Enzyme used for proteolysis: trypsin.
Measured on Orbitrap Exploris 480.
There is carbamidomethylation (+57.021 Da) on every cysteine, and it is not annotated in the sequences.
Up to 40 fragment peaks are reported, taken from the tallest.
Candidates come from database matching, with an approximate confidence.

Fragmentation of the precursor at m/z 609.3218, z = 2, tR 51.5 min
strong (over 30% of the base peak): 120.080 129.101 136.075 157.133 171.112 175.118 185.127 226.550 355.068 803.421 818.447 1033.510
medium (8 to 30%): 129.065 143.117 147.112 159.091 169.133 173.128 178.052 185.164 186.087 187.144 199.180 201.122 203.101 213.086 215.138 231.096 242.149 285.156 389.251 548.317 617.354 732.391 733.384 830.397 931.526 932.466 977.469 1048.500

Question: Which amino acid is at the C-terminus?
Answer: Arginine, i.e. R.

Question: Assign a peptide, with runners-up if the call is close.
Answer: AITEADLDTIR 0.99

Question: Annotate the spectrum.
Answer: a2 (157.133) | y9 (1033.510) | y1 (175.118) | y7 (803.421) | b2 (185.127) | y6 (732.391) | y8 (932.466) | y5 (617.354) | y3 (389.251)